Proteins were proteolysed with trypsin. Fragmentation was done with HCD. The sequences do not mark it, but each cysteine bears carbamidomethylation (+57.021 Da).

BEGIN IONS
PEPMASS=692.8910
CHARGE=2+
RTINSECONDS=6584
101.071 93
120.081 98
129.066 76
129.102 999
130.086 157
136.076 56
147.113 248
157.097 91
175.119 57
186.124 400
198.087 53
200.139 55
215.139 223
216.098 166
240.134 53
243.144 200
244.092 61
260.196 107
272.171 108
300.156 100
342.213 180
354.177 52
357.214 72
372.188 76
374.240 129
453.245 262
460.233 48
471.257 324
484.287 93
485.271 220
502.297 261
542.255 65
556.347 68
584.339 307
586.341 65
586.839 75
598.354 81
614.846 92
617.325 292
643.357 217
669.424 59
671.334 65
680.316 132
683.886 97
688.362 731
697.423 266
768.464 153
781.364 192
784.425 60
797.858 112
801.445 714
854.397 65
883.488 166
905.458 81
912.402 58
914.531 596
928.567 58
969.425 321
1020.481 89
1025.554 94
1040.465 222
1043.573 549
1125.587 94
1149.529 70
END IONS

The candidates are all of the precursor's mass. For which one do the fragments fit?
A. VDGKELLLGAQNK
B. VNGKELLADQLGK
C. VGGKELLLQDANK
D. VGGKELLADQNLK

Answer: D
Matches among the b and y ions: 2 for A, 3 for B, 13 for C and 20 for D.

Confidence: firm
Fragment assignments: a2 (129.102), y6 (688.362), y7 (801.445), y8 (914.531), y9 (1043.573), a3 (186.124), b5 (471.257), b6 (584.339), y5 (617.325), b7 (697.423), b5-H2O (453.245), y4 (502.297), y1 (147.113), y4-NH3 (485.271), y12 2+ (643.357), int. GGK (243.144), b4 (342.213), b9 (883.488), int. DQ-CO (216.098), y1-NH3 (130.086), b8 (768.464), y3 (374.240), y2 (260.196), int. LAD (300.156), precursor-H2O 2+ (683.886), b11 (1125.587), y9-H2O (1025.554), imm(Q) (101.071), y4-H2O (484.287), y11 2+ (614.846), b2 (157.097), int. GGKE (372.188), y10 2+ iso1 (586.839), y3-NH3 (357.214), a6 (556.347), y6-NH3 (671.334), y10 2+ (586.341), int. DQ (244.092), y7-NH3 (784.425), a7 (669.424)